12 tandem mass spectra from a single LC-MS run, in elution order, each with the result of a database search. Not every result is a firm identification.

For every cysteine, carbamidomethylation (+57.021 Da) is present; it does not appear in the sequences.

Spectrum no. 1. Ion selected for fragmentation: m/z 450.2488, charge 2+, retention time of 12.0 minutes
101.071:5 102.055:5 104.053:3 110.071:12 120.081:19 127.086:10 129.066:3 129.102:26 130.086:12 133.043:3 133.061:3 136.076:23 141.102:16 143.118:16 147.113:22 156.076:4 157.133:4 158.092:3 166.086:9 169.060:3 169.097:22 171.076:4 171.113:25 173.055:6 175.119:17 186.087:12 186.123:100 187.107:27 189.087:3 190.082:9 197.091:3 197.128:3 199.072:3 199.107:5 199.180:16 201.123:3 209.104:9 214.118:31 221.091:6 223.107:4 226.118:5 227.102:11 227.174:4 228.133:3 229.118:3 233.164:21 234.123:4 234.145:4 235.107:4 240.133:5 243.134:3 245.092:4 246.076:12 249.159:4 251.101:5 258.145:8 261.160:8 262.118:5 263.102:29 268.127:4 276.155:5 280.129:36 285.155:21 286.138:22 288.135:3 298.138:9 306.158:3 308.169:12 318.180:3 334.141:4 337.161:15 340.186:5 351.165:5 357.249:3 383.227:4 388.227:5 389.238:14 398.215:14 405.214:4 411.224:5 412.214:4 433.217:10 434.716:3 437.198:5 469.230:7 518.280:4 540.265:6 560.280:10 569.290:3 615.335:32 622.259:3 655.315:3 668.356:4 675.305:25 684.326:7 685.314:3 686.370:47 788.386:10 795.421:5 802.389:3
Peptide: NVAPEIEK
Confidence: highly likely
Neutral mass: 898.483 Da
Order not shown by the fragments: N1-V2
Fragment assignments:
186.12  a(2)
686.37  y(6)
280.13  APE-H2O internal
615.34  y(5)
214.12  b(2)
129.10  y(1)-H2O
147.11  y(1)
285.16  b(3)
389.24  y(3)
130.09  y(1)-NH3
308.17  y(5)^2+
298.14  APE internal
258.15  y(2)-H2O
469.23  PEIE internal
411.22  APEI internal
340.19  PEI internal
276.16  y(2)
102.06  imm. E
268.13  b(3)-NH3
518.28  y(4)
668.36  y(6)-H2O
197.09  b(2)-NH3

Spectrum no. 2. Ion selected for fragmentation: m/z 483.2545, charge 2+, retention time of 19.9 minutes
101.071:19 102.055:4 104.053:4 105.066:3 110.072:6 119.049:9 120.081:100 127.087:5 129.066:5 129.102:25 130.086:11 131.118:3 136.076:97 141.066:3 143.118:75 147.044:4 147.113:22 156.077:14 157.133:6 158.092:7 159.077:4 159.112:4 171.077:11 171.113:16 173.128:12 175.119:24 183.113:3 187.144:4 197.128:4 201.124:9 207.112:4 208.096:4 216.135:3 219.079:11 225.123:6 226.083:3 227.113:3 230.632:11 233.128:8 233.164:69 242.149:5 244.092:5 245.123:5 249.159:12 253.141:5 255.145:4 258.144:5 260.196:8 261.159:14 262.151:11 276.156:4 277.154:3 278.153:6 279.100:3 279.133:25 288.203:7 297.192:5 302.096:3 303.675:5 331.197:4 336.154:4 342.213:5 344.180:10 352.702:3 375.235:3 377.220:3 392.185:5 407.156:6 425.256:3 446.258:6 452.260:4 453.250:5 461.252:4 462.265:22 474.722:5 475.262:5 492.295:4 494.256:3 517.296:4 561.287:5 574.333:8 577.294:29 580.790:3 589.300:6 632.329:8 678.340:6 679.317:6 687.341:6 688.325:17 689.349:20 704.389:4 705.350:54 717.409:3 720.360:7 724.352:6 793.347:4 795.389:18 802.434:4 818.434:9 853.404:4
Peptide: FLQDSLSR
Confidence: almost certain
Neutral mass: 964.494 Da
Order not shown by the fragments: none
Fragment assignments:
120.08  imm. F
233.16  a(2)
705.35  y(6)
577.29  y(5)
175.12  y(1)
462.27  y(4)
101.07  imm. Q
688.33  y(6)-NH3
261.16  b(2)
262.15  y(2)
818.43  y(7)
158.09  y(1)-NH3
245.12  y(2)-NH3
375.24  y(3)

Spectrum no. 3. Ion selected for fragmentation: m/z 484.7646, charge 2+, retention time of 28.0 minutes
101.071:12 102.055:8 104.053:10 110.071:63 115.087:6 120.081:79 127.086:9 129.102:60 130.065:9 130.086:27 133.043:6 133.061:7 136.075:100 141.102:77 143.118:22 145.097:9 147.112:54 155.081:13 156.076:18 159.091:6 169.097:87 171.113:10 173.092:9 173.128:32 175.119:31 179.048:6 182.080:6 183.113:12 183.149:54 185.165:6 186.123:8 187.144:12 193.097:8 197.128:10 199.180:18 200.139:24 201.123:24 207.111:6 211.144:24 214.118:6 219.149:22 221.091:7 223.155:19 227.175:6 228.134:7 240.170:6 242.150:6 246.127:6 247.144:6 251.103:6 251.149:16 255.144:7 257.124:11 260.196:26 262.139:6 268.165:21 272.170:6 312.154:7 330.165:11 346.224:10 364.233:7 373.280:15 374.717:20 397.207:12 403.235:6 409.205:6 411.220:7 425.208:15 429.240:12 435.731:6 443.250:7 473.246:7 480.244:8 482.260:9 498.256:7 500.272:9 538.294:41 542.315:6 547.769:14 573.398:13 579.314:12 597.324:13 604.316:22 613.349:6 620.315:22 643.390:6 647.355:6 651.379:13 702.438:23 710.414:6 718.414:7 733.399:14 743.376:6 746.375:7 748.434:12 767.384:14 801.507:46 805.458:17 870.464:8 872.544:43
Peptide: YGPILSYR
Confidence: almost certain
Neutral mass: 967.515 Da
Order not shown by the fragments: S6-Y7
Fragment assignments:
136.08  imm. Y
538.29  y(4)
175.12  y(1)
374.72  y(6)^2+
805.46  y(7)
425.21  y(3)
651.38  y(5)
748.43  y(6)
193.10  a(2)
221.09  b(2)
403.24  y(7)^2+

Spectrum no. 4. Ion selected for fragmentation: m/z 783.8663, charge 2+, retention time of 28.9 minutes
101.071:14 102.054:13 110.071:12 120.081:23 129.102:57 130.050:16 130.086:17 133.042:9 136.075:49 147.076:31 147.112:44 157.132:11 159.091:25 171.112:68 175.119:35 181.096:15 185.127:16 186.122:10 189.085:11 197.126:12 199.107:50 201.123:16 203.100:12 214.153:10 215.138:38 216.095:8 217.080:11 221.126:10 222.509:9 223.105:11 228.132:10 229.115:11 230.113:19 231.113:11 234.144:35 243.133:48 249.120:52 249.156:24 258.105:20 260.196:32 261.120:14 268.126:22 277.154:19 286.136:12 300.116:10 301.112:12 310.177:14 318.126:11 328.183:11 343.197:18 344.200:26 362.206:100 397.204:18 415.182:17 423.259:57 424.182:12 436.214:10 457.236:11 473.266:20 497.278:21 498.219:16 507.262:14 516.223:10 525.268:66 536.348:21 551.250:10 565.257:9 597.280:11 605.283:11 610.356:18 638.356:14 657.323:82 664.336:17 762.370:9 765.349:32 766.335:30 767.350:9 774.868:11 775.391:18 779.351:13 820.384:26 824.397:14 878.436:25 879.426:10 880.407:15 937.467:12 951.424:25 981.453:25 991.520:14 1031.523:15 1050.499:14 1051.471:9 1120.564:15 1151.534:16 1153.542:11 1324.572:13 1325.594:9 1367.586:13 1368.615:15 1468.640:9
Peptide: IEEDVTSEVEMASK
Confidence: highly likely
Neutral mass: 1565.718 Da
Order not shown by the fragments: I1-E2, E3-V5, S7-E8, M11-A12
Fragment assignments:
129.10  y(1)-H2O
243.13  b(2)
147.11  y(1)
215.14  a(2)
234.14  y(2)
981.45  y(9)
664.34  y(6)
130.09  y(1)-NH3
880.41  y(8)
102.05  imm. E
1324.57  y(12)
436.21  y(4)
565.26  y(5)
Likely co-fragmented peptide: PTSETVMYPYYSK (2+), giving b(2) 199.11, b(3) 286.14, y(3) 397.20, b(4) 415.18, y(5) 657.32, y(6) 820.38, y(7) 951.42, y(8) 1050.50, y(9) 1151.53

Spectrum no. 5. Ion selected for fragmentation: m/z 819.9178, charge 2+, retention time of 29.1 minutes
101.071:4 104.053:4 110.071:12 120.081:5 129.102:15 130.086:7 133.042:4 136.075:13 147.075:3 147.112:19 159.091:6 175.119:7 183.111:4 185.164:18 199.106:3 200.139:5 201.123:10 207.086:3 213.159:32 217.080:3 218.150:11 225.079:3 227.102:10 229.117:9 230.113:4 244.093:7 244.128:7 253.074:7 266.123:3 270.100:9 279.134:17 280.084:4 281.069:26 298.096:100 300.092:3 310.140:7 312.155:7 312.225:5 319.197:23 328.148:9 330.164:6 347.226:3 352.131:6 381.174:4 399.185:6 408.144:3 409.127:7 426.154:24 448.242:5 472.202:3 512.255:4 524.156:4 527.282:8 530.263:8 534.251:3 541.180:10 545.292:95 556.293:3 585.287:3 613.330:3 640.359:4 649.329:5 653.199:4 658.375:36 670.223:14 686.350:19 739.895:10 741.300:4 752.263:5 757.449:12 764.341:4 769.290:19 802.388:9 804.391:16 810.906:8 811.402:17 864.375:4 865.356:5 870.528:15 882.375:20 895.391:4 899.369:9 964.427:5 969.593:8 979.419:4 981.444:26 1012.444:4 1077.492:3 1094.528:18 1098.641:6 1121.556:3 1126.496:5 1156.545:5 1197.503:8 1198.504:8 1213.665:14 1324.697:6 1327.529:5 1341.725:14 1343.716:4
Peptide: CHQDEVLVLPETAK
Confidence: highly likely
From protein: Gamma-glutamyl peptidase 1 (GGP1, Q9M0A7)
Neutral mass: 1637.821 Da
Order not shown by the fragments: none
Fragment assignments:
298.10  b(2)
545.29  y(5)
658.38  y(6)
213.16  VL internal
981.44  b(8)
426.15  b(3)
319.20  y(3)
882.38  b(7)
147.11  y(1)
769.29  b(6)
185.16  VL-CO internal
1094.53  b(9)
811.40  parent-NH3^2+
129.10  y(1)-H2O
870.53  y(8)
1341.73  y(12)
670.22  b(5)
1213.67  y(11)
757.45  y(7)
110.07  imm. H
218.15  y(2)
201.12  y(2)-NH3
739.90  y(13)^2+
227.10  PE internal
541.18  b(4)
270.10  a(2)
328.15  PET internal
229.12  EV internal
527.28  y(5)-H2O
810.91  parent-H2O^2+
969.59  y(9)
310.14  PET-H2O internal
130.09  y(1)-NH3
409.13  b(3)-NH3
244.09  QD internal
1098.64  y(10)
399.19  PETA internal
1324.70  y(12)-NH3
312.23  VLV internal
448.24  y(4)
200.14  y(2)-H2O
865.36  b(7)-NH3
752.26  b(6)-NH3
133.04  a(1)
101.07  imm. Q
280.08  b(2)-H2O
524.16  b(4)-NH3
640.36  y(6)-H2O
741.30  a(6)
653.20  b(5)-NH3
266.12  HQ internal
1077.49  b(9)-NH3
472.20  QDEV internal
199.11  PE-CO internal
408.14  b(3)-H2O

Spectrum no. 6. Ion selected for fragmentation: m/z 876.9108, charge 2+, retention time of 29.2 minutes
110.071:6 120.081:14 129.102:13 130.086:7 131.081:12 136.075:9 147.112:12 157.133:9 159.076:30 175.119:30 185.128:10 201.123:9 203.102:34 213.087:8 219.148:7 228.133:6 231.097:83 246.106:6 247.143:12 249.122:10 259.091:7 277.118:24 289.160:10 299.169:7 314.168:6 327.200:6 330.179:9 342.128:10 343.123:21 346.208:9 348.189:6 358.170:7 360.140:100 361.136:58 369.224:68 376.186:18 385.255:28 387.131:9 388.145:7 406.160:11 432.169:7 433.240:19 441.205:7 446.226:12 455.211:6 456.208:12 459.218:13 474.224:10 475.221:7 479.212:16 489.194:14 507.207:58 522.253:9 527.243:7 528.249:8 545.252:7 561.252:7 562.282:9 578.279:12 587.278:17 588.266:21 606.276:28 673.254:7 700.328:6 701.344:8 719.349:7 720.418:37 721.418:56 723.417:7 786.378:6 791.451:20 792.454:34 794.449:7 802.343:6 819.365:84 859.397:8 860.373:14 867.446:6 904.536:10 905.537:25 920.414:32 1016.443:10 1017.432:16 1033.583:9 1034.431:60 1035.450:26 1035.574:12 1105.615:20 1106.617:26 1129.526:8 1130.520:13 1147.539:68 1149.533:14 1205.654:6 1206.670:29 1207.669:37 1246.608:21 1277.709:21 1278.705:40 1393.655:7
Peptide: TEEFVINTPCESAQK
Confidence: almost certain
Neutral mass: 1751.807 Da
Order not shown by the fragments: T1-E2, I6-N7, P9-C10, A13-Q14
Fragment assignments:
360.14  b(3)
819.37  y(7)
231.10  b(2)
1147.54  y(10)
507.21  b(4)
203.10  a(2)
920.41  y(8)
606.28  b(5)
1246.61  y(11)
588.27  b(5)-H2O
433.24  y(4)
376.19  EFV internal
479.21  a(4)
1017.43  y(9)-NH3
120.08  imm. F
489.19  b(4)-H2O
129.10  y(1)-H2O
1130.52  y(10)-NH3
147.11  y(1)
578.28  a(5)
406.16  EEF internal
1016.44  y(9)-H2O
342.13  b(3)-H2O
346.21  y(3)
562.28  y(5)
387.13  PCE internal
701.34  b(6)-H2O
213.09  b(2)-H2O
1129.53  y(10)-H2O
545.25  y(5)-NH3
130.09  y(1)-NH3
802.34  y(7)-NH3
327.20  VIN internal
Likely co-fragmented peptide: SASDIATAELAPTHPIR (2+), giving b(2) 159.08, y(1) 175.12, b(3) 246.11, b(4) 361.14, y(3) 385.26, y(6) 720.42, y(7) 791.45, y(8) 904.54, y(9) 1033.58, y(11) 1205.65

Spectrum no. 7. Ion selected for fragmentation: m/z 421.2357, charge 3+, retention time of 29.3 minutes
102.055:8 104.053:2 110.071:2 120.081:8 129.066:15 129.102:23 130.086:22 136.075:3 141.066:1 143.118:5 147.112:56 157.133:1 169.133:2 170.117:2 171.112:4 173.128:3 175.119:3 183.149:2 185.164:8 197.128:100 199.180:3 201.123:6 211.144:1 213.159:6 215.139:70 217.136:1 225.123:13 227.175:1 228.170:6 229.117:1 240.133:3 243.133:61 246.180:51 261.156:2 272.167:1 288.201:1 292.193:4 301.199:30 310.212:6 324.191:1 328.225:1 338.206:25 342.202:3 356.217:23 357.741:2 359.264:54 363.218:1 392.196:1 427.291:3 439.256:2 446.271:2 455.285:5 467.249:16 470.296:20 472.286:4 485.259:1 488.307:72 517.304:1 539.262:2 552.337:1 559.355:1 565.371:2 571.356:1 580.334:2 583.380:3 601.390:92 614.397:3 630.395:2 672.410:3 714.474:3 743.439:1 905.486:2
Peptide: VEKPLGVFMNK
Confidence: highly likely
Neutral mass: 1260.685 Da
Order not shown by the fragments: V1-E2, P4-V7
Fragment assignments:
147.11  y(1)
129.10  y(1)-H2O
130.09  y(1)-NH3
120.08  imm. F
102.06  imm. E
201.12  a(2)
539.26  y(4)
261.16  y(2)
905.49  y(8)
104.05  imm. M
392.20  y(3)
229.12  b(2)
517.30  y(9)^2+

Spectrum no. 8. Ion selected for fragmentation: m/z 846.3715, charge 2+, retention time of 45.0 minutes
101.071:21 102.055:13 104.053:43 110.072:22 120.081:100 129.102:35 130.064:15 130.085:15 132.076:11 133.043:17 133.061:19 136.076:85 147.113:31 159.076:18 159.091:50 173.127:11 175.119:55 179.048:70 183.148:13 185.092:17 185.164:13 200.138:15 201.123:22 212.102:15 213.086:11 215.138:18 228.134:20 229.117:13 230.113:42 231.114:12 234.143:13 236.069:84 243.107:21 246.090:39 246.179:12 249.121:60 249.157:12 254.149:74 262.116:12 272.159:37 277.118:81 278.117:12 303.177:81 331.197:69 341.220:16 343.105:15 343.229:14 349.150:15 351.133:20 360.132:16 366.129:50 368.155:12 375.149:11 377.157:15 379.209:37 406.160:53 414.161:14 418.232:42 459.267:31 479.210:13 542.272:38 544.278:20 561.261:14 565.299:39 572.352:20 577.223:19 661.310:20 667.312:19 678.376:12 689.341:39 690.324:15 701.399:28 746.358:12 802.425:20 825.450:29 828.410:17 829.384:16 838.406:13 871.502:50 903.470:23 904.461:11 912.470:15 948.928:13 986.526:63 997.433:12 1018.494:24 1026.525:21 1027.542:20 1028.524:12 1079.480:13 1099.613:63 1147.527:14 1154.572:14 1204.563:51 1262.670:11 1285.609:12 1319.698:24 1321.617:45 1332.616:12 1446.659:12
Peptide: MNNQGEDTLFYGFR
Confidence: highly likely
Neutral mass: 1690.728 Da
Order not shown by the fragments: M1-N2, G5-E6, G12-F13
Fragment assignments:
120.08  imm. F
136.08  imm. Y
175.12  y(1)
1204.56  y(10)
104.05  imm. M
246.09  b(2)
689.34  y(5)
542.27  y(4)
379.21  y(3)
1018.49  y(8)
903.47  y(7)
101.07  imm. Q
802.43  y(6)
360.13  b(3)
343.11  b(3)-NH3
102.06  imm. E
1332.62  y(11)
1446.66  y(12)

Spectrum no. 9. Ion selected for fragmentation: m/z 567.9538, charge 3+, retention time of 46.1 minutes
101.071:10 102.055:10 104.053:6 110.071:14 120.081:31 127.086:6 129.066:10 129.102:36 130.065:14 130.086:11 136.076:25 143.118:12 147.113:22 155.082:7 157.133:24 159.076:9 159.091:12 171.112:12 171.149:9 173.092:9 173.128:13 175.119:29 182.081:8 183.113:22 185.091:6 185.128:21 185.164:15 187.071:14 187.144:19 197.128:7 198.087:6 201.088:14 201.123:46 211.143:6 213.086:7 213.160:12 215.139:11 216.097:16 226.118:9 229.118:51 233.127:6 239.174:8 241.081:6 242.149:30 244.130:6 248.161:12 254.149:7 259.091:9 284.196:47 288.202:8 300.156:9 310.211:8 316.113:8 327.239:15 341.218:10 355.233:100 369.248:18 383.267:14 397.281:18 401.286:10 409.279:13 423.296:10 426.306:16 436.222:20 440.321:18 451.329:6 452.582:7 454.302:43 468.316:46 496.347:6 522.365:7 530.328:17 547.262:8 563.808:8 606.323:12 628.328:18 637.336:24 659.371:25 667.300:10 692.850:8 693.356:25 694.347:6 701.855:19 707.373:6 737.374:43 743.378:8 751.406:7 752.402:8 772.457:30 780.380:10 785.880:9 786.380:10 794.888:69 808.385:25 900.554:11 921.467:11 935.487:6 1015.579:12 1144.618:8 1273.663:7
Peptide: IDAEEEDKLEEILR
Confidence: almost certain
Neutral mass: 1700.840 Da
Order not shown by the fragments: none
Fragment assignments:
794.89  y(13)^2+
229.12  b(2)
201.12  a(2)
737.37  y(12)^2+
772.46  y(6)
175.12  y(1)
659.37  y(5)
637.34  y(10)^2+
701.86  y(11)^2+
628.33  y(10)-H2O^2+
530.33  y(4)
1015.58  y(8)
900.55  y(7)
401.29  y(3)
102.06  imm. E
786.38  y(13)-NH3^2+
300.16  b(3)
785.88  y(13)-H2O^2+
288.20  y(2)
692.85  y(11)-H2O^2+
316.11  DAE internal
563.81  y(9)-H2O^2+
1144.62  y(9)
1273.66  y(10)

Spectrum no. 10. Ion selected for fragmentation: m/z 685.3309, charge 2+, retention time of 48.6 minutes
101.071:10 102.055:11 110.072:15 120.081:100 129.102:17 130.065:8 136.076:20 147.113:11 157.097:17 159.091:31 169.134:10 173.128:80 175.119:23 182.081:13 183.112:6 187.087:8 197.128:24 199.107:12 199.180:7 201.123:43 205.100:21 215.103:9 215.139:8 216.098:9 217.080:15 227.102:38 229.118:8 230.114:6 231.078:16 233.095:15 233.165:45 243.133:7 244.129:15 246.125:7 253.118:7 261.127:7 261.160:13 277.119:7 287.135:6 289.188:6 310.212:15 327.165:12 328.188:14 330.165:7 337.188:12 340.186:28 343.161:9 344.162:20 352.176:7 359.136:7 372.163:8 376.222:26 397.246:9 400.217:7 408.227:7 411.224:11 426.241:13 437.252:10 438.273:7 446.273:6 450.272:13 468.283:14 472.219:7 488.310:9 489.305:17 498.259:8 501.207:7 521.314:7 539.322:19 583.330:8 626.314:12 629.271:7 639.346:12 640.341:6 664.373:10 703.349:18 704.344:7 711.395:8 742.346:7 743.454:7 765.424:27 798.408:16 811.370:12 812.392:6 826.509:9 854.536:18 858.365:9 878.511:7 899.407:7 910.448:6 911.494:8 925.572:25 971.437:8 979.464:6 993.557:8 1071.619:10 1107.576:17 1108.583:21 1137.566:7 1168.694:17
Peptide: TMIEEFLTEEK
Confidence: about even
Neutral mass: 1368.647 Da
Fragment assignments:
120.08  imm. F
205.10  a(2)
129.10  y(1)-H2O
233.10  b(2)
147.11  y(1)
102.06  imm. E
1137.57  y(9)
Likely co-fragmented peptide: TVSGVAGPLVILDK (2+), giving b(2) 201.12, y(4) 488.31, y(8) 854.54, y(9) 925.57, y(12) 1168.69

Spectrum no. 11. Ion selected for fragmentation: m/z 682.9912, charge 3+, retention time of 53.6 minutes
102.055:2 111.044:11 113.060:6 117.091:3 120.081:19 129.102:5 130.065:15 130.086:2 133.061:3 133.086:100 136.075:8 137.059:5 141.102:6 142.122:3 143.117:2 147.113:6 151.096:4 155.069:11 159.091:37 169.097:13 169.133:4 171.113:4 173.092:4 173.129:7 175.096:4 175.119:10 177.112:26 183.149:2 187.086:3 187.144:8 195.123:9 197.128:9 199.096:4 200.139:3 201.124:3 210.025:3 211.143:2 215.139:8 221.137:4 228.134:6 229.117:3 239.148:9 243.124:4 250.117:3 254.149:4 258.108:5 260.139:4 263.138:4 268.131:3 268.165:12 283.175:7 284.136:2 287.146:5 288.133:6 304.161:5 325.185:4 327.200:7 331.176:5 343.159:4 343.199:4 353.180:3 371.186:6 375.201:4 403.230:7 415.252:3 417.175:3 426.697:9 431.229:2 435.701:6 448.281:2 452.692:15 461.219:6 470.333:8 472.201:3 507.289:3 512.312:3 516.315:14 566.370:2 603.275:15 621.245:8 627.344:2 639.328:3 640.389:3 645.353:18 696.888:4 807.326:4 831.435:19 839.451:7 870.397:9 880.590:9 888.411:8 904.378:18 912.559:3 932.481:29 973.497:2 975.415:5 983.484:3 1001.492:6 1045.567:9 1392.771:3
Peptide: ATGPVVVDFWAPWCGPCK
Confidence: highly likely
Neutral mass: 2045.952 Da
Order not shown by the fragments: A1-T2, G3-W10, G15-C17
Fragment assignments:
159.09  imm. W
120.08  imm. F
904.38  y(7)
452.69  y(7)^2+
621.25  y(5)
461.22  y(4)
147.11  y(1)
129.10  y(1)-H2O
975.42  y(8)
173.09  b(2)
807.33  y(6)
507.29  b(6)-H2O
130.09  y(1)-NH3

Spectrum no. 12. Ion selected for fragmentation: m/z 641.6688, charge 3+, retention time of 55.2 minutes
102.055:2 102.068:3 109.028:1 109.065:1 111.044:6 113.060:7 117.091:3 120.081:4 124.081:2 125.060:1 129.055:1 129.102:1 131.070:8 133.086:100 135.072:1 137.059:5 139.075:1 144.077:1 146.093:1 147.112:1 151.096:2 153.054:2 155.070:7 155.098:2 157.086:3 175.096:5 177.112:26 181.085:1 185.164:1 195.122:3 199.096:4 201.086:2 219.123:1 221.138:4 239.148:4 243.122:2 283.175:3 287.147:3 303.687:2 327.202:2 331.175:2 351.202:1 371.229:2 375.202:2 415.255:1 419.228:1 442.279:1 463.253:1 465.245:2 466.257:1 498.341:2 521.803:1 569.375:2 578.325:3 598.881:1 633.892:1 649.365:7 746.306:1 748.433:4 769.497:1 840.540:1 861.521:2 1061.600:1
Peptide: FDGNSELVAELVALNGFK
Confidence: highly likely
Neutral mass: 1921.985 Da
Order not shown by the fragments: F1-V8, A9-E10, G16-F17
Fragment assignments:
649.37  y(6)
748.43  y(7)
120.08  imm. F
578.33  y(5)
861.52  y(8)
102.06  imm. E
465.25  y(4)
351.20  y(3)
129.10  y(1)-H2O
147.11  y(1)
746.31  b(7)-NH3
1061.60  y(10)

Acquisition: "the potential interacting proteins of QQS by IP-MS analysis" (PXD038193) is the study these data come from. Origin (species): Arabidopsis thaliana. Recorded for this sample: material: anthers; time: flower stage 12-15; genotype: QQS overexpression (35S:QQS-Flag); extract: anti-FLAG immunoprecipitation. Cleavage enzyme: trypsin. The peptide ions were fragmented by HCD; the mass spectrometer was LTQ.